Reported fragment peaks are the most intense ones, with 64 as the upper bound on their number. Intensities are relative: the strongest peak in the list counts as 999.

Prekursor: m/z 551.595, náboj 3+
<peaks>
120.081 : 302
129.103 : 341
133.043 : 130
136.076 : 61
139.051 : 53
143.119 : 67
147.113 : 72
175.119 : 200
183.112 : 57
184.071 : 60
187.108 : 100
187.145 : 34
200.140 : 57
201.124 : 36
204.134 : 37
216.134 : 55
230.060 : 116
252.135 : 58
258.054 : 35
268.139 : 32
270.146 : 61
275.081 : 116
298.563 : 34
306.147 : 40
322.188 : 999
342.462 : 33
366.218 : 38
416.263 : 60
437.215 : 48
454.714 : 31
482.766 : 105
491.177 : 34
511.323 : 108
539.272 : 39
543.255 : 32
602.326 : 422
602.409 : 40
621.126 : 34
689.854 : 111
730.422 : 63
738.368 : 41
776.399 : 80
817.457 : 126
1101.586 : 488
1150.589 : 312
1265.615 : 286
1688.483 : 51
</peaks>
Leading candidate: C[+57.0215]NIDGEFSKGELQR (confident)
Theoretical neutral mass: 1651.7624 Da | Share of listed intensity explained: 41% | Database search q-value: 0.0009 | Order taken from the database: C1-N2, G5-E6, G10-E11, L12-Q13
Peak annotations:
120.081 → Imm-F
133.043 → a1
175.119 → y1
216.134 → int. SK
258.054 → b2-17
275.081 → b2
416.263 → y3
482.766 → y8^2
602.326 → y5
689.854 → y12^2
730.422 → y6
738.368 → y13-17^2
817.457 → y7
1150.589 → y10
1265.615 → y11

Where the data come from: The specimen is from Arabidopsis thaliana. The sample: material: seedlings; time: 14 days; extract: anti-GFP co-immunoprecipitate. Enzyme used for proteolysis: trypsin. The data come from Q Exactive. Charge deconvolution was applied to those fragments whose charge was readable.